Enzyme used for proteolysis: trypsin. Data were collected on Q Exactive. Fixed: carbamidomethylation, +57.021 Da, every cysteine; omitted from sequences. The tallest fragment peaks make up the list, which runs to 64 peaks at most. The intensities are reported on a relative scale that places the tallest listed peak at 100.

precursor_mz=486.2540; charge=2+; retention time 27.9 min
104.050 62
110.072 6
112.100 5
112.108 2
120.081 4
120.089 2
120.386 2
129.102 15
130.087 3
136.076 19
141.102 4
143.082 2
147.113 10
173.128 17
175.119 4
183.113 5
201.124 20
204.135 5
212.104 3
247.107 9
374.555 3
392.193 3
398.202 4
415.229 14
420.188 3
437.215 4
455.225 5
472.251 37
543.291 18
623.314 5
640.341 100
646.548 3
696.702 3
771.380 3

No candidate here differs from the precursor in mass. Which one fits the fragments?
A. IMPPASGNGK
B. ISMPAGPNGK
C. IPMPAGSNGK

The peptide is ISMPAGPNGK (B). Matches (b and y ions) = 2 for A, 8 for B and 2 for C.

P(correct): 0.99
Matched peaks: 147.11 -> y1; 204.14 -> y2; 415.23 -> y4; 472.25 -> y5; 543.29 -> y6; 640.34 -> y7; 771.38 -> y8; 201.12 -> b2; 129.10 -> y1-H2O; 130.09 -> y1-NH3; 398.20 -> y4-NH3; 455.23 -> y5-NH3; 623.31 -> y7-NH3; 183.11 -> b2-H2O; 173.13 -> a2; 212.10 -> int PN; 437.22 -> int PAGPN; 104.05 -> M immonium